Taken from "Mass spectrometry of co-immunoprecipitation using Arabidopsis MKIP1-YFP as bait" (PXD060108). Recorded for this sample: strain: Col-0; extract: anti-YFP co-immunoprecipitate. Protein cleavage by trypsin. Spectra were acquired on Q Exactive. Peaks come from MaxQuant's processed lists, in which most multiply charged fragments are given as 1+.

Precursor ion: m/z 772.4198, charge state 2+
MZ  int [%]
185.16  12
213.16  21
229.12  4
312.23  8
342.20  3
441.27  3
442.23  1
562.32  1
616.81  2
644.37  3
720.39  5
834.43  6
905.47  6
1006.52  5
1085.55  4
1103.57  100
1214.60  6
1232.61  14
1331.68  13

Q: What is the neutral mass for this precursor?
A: Neutral mass = 2 × (m/z − 1.00728) = 1542.825 Da.

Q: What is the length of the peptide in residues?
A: 15 residues long.

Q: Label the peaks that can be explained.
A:
ion	m/z
y5	562.32
y7	720.39
y8	834.43
y9	905.47
y10	1006.52
y11	1103.57
y12	1232.61
y12++	616.81
y13	1331.68
b2	213.16
b3	312.23
b4	441.27
y11-H2O	1085.55
y12-H2O	1214.60
a2	185.16
int(VE)	229.12
int(IVE)	342.20

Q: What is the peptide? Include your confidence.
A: {"VIVEPTANGTSSLQK": "firm, 99%"}

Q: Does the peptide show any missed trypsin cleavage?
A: None were missed.

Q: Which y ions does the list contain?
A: y5, y7, y8, y9, y10, y11, y12 and y13.

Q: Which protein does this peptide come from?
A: DEK domain-containing chromatin-associated protein 4 (DEK4, F4K4Y5), residues 8 to 22; the same sequence is also encoded elsewhere (other genes: 4).